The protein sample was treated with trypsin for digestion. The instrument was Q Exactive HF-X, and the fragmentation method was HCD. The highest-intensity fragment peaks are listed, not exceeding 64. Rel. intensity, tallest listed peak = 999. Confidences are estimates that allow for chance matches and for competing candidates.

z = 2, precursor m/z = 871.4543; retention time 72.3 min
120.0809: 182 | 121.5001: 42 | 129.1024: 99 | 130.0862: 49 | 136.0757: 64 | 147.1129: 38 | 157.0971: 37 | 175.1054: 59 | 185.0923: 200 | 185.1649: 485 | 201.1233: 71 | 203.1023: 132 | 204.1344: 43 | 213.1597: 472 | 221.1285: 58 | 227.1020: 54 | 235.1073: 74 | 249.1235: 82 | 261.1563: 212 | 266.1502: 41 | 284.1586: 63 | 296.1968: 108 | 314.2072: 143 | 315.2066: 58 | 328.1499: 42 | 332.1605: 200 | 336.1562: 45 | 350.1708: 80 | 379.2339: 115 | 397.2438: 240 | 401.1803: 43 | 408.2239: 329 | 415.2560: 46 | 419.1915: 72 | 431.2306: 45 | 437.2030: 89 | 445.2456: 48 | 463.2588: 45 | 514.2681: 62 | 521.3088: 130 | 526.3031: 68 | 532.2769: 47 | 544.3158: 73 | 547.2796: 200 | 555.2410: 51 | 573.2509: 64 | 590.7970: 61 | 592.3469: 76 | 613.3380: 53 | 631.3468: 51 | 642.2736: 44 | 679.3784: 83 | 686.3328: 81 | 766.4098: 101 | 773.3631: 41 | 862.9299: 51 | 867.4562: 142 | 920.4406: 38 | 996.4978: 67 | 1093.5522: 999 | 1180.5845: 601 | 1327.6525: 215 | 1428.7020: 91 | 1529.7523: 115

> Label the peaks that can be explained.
{"Imm-F": 120.0809, "y1-H2O": 129.1024, "y1-NH3": 130.0862, "y1": 147.1129, "int SP-CO": 157.0971, "int SP": 185.0923, "a2": 185.1649, "int VT": 201.1233, "int TT": 203.1023, "y2": 204.1344, "b2": 213.1597, "int TF-CO": 221.1285, "int PE": 227.1020, "int FS": 235.1073, "int TF": 249.1235, "y3": 261.1563, "b3-H2O": 296.1968, "b3": 314.2072, "int PET": 328.1499, "int FSP": 332.1605, "int TFS": 336.1562, "int TTF": 350.1708, "b4-H2O": 397.2438, "y4": 408.2239, "b4": 415.2560, "int TTFS": 437.2030, "y5": 521.3088, "b5-H2O": 544.3158, "y11++": 547.2796, "int PETSSA": 573.2509, "y12++": 590.7970, "y6": 592.3469, "b6-H2O": 631.3468, "y7": 679.3784, "y8": 766.4098, "y9": 867.4562, "y10": 996.4978, "y11": 1093.5522, "y12": 1180.5845, "y13": 1327.6525, "y14": 1428.7020, "y15": 1529.7523}

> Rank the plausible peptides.
1. LVTTFSPETSSAIFGGK 99%

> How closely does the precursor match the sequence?
The calculated m/z comes out at 871.4540, for an error of +0.4 ppm.